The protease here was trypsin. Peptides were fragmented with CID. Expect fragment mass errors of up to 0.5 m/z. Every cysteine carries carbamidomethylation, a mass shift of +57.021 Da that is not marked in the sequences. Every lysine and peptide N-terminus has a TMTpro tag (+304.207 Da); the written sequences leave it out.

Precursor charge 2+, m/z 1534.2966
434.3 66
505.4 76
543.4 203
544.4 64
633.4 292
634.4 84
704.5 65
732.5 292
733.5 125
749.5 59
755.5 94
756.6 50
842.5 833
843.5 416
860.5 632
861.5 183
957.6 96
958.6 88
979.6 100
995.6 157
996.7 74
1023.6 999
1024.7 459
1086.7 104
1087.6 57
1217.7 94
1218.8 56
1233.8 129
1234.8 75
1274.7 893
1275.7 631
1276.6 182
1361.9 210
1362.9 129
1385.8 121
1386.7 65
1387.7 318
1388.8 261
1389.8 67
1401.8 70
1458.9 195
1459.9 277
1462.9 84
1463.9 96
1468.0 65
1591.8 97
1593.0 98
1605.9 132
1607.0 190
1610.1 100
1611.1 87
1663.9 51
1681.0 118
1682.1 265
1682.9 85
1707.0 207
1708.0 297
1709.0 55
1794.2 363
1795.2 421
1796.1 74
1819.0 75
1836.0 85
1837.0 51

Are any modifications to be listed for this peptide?
Modifications to report: none.

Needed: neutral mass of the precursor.
Applying (m/z − 1.00728) × 2 yields 3066.579 Da.

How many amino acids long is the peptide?
It contains 25 residues.

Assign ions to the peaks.
b1 at 434.3, b2 at 505.4, y5 at 543.4, y5 iso1 at 544.4, b3 at 633.4, b3 iso1 at 634.4, a4 at 704.5, b4 at 732.5, b4 iso1 at 733.5, y7 at 755.5, y7 iso1 at 756.6, y8 at 842.5, y8 iso1 at 843.5, b5 at 860.5, b5 iso1 at 861.5, y9 at 957.6, a6 at 995.6, b6 at 1023.6, b6 iso1 at 1024.7, y10 at 1086.7, y10 iso1 at 1087.6, y11 at 1217.7, y11 iso1 at 1218.8, b8 at 1233.8, b8 iso1 at 1234.8, y12 at 1274.7, y12 iso1 at 1275.7, b9 at 1361.9, b9 iso1 at 1362.9, y13 at 1387.7, y13 iso1 at 1388.8, y14 at 1458.9, b10 at 1462.9, b11-H2O at 1591.8, y15 at 1605.9, b11 at 1610.1, b11 iso1 at 1611.1, b12-NH3 at 1663.9, b12 at 1681.0, y16 at 1707.0, b13 at 1794.2, b13 iso1 at 1795.2

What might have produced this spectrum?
{"EAQVQYPLQTFAIGMEDSPDLLAAR": "99%"}

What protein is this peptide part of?
Asparagine synthetase [glutamine-hydrolyzing] (ASNS, P08243), residues 276 to 300.

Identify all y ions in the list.
y5, y7, y8, y9, y10, y11, y12, y13, y14, y15 and y16.